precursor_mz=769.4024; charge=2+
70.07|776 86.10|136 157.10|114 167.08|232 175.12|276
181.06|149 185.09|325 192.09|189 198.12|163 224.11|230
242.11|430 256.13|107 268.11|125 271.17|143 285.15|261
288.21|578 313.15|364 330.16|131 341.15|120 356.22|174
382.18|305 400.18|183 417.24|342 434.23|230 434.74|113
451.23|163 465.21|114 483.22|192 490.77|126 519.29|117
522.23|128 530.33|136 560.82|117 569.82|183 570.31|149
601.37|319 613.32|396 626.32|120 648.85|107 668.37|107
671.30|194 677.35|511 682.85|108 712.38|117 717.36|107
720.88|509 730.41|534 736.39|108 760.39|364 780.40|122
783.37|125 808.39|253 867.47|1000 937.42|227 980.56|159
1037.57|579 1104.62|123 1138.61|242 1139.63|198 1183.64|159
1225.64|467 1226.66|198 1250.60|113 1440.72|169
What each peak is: 175.12 = y1 +R | 288.21 = y2 +L | 417.24 = y3 +E | 530.33 = y4 +L | 601.37 = y5 +A | 730.41 = y6 +E | 867.47 = y7 +H | 434.23 = y7(2+) | 980.56 = y8 +I | 490.77 = y8(2+) | 1037.57 = y9 +G | 519.29 = y9(2+) | 1138.61 = y10 +T | 569.82 = y10(2+) | 1225.64 = y11 +S | 613.32 = y11(2+) | 648.85 = y12(2+) +A | 677.35 = y13(2+) +G | 1440.72 = y14 +S | 720.88 = y14(2+) | 185.09 = b2 +PS | 242.11 = b3 +G | 313.15 = b4 +A | 400.18 = b5 +S | 808.39 = b9 | 937.42 = b10 +E | 1250.60 = b13 +ALE | 271.17 = y2-NH3 | 712.38 = y6-H2O | 560.82 = y10-H2O(2+) | 668.37 = y13-H2O(2+) | 167.08 = b2-H2O | 224.11 = b3-H2O | 382.18 = b5-H2O | 483.22 = b6-H2O | 157.10 = a2 | 285.15 = a4 | 780.40 = a9 | 760.39 = p-H2O(2+) | 356.22 = internal LEL | 451.23 = internal IHEA | 70.07 = Imm-P | 86.10 = Imm-L/I | 1139.63 = y10 13C
Interpretation: PSGASTGIHEALELR, probability 0.99
Modifications: none | Precursor error: +0.4 ppm | Share of listed intensity explained: 82% | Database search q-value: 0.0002 | Protein match: Enolase (LOC552678, A0A7M7SRI2) | Residues: 37-51 | Taxon: Apis mellifera | Measured neutral mass: 1536.790 Da | Cleavage: one end was not made by the enzyme

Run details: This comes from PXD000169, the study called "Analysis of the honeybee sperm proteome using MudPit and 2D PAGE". Sampled organism(s): Apis mellifera. Sample conditions: material: sperm; time: adult male, 2-3 weeks after emergence; method: MudPIT, strong cation exchange then C18, Agilent QTOF. Enzyme: trypsin.